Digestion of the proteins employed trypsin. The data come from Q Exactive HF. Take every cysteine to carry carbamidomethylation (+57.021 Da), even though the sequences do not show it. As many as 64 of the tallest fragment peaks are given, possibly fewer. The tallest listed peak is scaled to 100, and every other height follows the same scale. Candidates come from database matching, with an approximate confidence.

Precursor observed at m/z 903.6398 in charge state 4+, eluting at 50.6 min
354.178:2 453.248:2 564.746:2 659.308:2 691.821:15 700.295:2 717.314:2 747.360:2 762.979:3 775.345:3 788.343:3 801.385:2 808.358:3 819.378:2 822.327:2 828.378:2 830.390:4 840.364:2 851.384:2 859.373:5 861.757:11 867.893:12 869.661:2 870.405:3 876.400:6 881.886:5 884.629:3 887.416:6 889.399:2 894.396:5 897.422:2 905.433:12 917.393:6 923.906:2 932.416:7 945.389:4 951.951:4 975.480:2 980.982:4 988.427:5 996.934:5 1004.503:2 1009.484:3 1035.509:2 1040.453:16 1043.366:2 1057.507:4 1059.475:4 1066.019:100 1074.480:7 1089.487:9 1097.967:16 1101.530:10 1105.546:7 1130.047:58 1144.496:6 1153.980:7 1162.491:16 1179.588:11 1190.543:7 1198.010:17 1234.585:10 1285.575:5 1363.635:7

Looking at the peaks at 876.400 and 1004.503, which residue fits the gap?
The spacing comes out at 128.103. That corresponds to lysine (K), residue mass 128.095.

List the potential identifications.
AEESKDEQAASAAEDSEEGQDAEETKENEELSR - almost certain

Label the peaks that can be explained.
564.75 = b11-H2O²⁺, 700.30 = b14-H2O²⁺, 747.36 = y6, 775.35 = y13²⁺, 830.39 = y14-H2O²⁺, 859.37 = y7-NH3, 867.89 = y15²⁺, 876.40 = y7, 917.39 = b8, 923.91 = y16-NH3²⁺, 932.42 = y16²⁺, 988.43 = b9, 996.93 = y17²⁺, 1004.50 = y8, 1040.45 = y18²⁺, 1059.48 = b10, 1097.97 = y19²⁺, 1105.55 = y9, 1153.98 = y20-NH3²⁺, 1162.49 = y20²⁺, 1198.01 = y21²⁺, 1234.59 = y10, 1363.64 = y11

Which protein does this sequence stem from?
Tyrosine specific protein phosphatases domain-containing protein (BN1205_107210, B9QM93, Toxoplasma gondii), residues 774 to 806.

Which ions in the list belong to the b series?
b8, b9 and b10.